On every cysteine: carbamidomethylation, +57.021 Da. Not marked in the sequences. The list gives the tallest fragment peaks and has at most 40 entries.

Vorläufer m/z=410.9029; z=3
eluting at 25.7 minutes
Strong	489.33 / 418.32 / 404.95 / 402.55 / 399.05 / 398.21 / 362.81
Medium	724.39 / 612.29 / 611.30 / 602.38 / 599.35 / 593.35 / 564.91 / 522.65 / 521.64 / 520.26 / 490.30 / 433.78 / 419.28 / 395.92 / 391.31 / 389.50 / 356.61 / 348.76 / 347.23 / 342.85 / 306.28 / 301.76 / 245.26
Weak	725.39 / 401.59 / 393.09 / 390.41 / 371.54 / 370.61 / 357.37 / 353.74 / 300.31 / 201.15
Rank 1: EKLEELAASIK
Match probability: 0.99
Elemental formula: C54H95N13O19; Theoretical neutral mass: 1229.6867 Da; Backbone bonds with an ion: 4 of 10; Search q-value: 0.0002; Residues whose order the peaks leave open: E1-E5, S9-K11
Labelled peaks: 489.33 = y5, 398.21 = b7-H2O++, 418.32 = y4, 362.81 = b6-H2O++, 404.95 = parent-H2O+++, 245.26 = y5++, 724.39 = b6-H2O, 301.76 = y6++, 490.30 = y5 iso1, 347.23 = y3, 306.28 = b5-H2O++, 419.28 = y4 iso1, 433.78 = b8-H2O++, 602.38 = y6, 725.39 = b6-H2O iso1

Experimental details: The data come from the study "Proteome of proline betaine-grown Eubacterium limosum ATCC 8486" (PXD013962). The material is from Eubacterium limosum. The study asks which enzymes let the human gut acetogen Eubacterium limosum demethylate proline betaine to N-methyl proline. Cells grown on defined medium with proline betaine were profiled by proteomics, and the proteomes were compared with lactate-grown cells to find the proline betaine:tetrahydrofolate methyltransferase system. The sample: strain: ATCC 8486; material: cells; medium: defined medium with 50 mM proline betaine; treatment: growth substrate proline betaine. The digesting enzyme was trypsin. Instrument | Orbitrap Fusion. The fragment scans are low resolution (about ±0.5 m/z).